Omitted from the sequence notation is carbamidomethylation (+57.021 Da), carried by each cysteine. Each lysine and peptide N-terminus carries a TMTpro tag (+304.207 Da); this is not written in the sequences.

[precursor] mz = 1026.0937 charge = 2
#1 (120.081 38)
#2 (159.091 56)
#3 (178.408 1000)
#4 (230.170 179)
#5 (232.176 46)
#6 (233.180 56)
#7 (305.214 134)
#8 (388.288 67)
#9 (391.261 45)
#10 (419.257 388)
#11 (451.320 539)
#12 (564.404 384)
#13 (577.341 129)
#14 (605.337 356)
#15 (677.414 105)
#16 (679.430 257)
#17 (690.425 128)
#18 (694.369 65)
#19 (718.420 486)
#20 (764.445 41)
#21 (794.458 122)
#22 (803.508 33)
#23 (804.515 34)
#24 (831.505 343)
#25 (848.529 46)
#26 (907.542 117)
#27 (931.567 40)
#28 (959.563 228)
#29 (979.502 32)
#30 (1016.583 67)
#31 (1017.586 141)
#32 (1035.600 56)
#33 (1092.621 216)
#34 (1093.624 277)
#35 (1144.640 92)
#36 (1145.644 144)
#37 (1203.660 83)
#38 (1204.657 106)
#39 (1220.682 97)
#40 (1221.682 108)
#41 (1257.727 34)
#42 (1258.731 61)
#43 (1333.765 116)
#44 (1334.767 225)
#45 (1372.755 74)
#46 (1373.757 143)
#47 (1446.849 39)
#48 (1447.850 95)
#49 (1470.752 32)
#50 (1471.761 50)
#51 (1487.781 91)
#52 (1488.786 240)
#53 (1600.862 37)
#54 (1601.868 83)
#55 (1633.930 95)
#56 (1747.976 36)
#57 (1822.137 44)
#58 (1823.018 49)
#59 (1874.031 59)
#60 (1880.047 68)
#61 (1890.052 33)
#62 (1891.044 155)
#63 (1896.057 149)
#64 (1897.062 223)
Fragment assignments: 159.091 = imm W, 305.214 = whole tag, 391.261 = a1, 419.257 = b1, 451.320 = y1, 564.404 = y2, 577.341 = a2, 605.337 = b2, 679.430 = y3, 690.425 = a3, 718.420 = b3, 794.458 = y4, 803.508 = a4, 804.515 = a4+i, 831.505 = b4, 907.542 = y5, 931.567 = a5, 959.563 = b5, 1016.583 = b6, 1017.586 = precursor-NH3^2, 1035.600 = y6, 1092.621 = y7, 1093.624 = y7+i, 1144.640 = b7, 1203.660 = y8-NH3, 1204.657 = y8-NH3+i, 1220.682 = y8, 1221.682 = y8+i, 1257.727 = b8, 1333.765 = y9, 1372.755 = b9, 1446.849 = y10, 1470.752 = b10-NH3, 1471.761 = b10-NH3+i, 1487.781 = b10, 1600.862 = b11
Ranked matches: {"NWLLQGQLDDIK": 0.99}
Precursor mass error: +1.0 ppm; Explained intensity: 61%; Backbone bonds with an ion: 11 of 11; Source protein: Kinesin-like protein KIF15 (KIF15, Q9NS87); Taxon: Homo sapiens; Measured neutral mass: 2050.173 Da

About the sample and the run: The analysed material came from Homo sapiens. The sample: strain: HCT116; material: cell lysate; extract: soluble fraction after 48-58 °C heat gradient; multiplexed treatments: water control, O-acetyl-ADP-ribose, ADP-ribose, nicotinamide, NAD, AMP (1 mM each). Proteolysis was carried out with trypsin. Fragmentation by HCD; spectra measured on Orbitrap Fusion Lumos.